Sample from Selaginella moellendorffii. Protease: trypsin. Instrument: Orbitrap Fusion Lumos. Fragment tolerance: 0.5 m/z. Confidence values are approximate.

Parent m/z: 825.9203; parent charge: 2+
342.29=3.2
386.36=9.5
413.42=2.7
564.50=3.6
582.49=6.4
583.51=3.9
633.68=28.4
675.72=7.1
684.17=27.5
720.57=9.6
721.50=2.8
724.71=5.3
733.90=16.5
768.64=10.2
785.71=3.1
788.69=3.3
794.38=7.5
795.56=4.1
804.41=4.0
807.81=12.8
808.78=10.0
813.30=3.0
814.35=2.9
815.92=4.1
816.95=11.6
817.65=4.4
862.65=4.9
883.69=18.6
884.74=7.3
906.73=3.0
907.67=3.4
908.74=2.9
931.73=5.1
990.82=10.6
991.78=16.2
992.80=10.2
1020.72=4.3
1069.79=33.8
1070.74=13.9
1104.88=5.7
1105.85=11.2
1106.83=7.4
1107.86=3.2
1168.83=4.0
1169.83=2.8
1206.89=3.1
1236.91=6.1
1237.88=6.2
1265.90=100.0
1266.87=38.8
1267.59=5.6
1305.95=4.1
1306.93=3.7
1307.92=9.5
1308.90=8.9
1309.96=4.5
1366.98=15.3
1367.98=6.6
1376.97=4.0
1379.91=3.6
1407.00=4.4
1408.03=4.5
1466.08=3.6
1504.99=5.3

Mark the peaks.
386.36 is b4, 564.50 is b6-H2O, 582.49 is b6, 633.68 is y10^2+, 684.17 is y11^2+, 720.57 is y6, 721.50 is y6 isotope, 768.64 is b7, 816.95 is parent-H2O^2+, 883.69 is y7, 884.74 is y7 isotope, 931.73 is b8, 1069.79 is y8, 1070.74 is y8 isotope, 1168.83 is y9, 1169.83 is y9 isotope, 1265.90 is y10, 1266.87 is y10 isotope, 1305.95 is b11, 1306.93 is b11 isotope, 1366.98 is y11, 1367.98 is y11 isotope, 1376.97 is b12, 1466.08 is y12, 1504.99 is b13

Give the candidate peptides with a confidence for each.
GQVTPVWYNM[Oxidation]LAQK (99%)